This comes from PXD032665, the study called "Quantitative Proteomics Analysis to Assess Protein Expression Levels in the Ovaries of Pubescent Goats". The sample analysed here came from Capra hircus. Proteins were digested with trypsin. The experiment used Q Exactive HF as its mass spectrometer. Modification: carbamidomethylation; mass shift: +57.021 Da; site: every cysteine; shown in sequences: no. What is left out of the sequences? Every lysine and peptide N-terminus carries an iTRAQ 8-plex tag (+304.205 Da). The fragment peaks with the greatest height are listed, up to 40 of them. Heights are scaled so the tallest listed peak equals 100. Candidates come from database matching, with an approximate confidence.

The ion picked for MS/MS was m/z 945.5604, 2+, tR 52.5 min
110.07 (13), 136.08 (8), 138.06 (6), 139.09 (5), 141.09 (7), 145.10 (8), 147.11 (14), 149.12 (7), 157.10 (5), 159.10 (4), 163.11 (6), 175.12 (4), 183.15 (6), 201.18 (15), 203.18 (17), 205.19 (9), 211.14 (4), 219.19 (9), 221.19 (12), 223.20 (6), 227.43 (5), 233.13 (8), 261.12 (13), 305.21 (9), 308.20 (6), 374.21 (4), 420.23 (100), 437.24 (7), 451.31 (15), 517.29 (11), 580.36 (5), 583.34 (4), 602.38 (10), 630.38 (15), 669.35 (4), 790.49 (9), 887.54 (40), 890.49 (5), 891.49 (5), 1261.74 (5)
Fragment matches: 451.31 y(1) +K | 580.36 y(2) +E | 790.49 y(4) +PL | 887.54 y(5) +P | 420.23 b(1) +D | 517.29 b(2) +P | 630.38 b(3) +I | 890.49 b(5) +PY | 602.38 a(3) | 183.15 internal PI-CO | 211.14 internal PI | 233.13 internal PY-CO | 261.12 internal PY | 374.21 internal IPY | 136.08 immonium Y | 305.21 tag ion | 891.49 b(5) isotope
Peptide: DPIPYLPPLEK (99%)
Formula: C76[13C]14H144N18[15N]2O23
Calculated mass: 1889.1124 Da
Error: -3.2 ppm
Matched intensity: 60%
Bond coverage: 8 of 10
Species: Capra hircus
Stretches of unproven order: P4-Y5, P8-L9